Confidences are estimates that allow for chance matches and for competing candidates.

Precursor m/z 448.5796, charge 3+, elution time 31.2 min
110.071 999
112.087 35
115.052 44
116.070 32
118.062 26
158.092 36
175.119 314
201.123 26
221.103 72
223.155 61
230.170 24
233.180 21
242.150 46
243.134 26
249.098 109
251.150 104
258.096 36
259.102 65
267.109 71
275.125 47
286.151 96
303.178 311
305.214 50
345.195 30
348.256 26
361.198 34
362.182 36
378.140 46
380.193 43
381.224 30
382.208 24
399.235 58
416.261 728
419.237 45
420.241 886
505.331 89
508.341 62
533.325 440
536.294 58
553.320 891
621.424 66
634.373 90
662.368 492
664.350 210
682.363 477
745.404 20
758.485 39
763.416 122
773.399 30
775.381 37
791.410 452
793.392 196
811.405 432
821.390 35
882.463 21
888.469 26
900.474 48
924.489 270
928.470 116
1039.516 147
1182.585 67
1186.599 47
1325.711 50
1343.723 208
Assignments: y1 175.12; y2 303.18; y3 416.26; y4 553.32; y5 682.36; y6 811.41; y7 924.49; b1 420.24; b2 533.33; b3 662.37; b4 791.41; b5 928.47; y1-NH3 158.09; y2-NH3 286.15; y3-NH3 399.24; y4-NH3 536.29; y5-H2O 664.35; y6-H2O 793.39; b4-H2O 773.40; a2 505.33; a3 634.37; a4 763.42; a5 900.47; p 1343.72; int(HL-CO) 223.16; int(LQ) 242.15; int(IE) 243.13; int(EH-H2O) 249.10; int(HL) 251.15; int(EH) 267.11; int(EHL-H2O) 362.18; int(EHL) 380.19; imm H 110.07; imm R-NH3 112.09; whole tag 305.21
Shortlist: {"(tmtpro)-DIEEHLQR": "99%"}
Modifications: a TMTpro tag on the N-terminus; Matched intensity: 87%; Backbone bonds with an ion: 7 of 7; Protein: E3 ubiquitin-protein ligase CHIP (Stub1, A6HD62); Taxon: Rattus norvegicus; Order not fixed by the main ion series: none

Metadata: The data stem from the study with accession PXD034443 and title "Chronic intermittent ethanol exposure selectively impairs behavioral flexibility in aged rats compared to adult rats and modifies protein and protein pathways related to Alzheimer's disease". Biological source: Rattus norvegicus. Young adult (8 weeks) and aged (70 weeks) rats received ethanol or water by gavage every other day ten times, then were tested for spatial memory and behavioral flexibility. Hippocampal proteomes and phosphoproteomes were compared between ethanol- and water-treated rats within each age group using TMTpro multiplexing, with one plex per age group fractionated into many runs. Sample conditions: material: hippocampus; time: aged (70 weeks old at start); tmt mix: ethanol gavage and water gavage rats; fraction: 10. Digestion protease: trypsin. Data were collected on Q Exactive HF.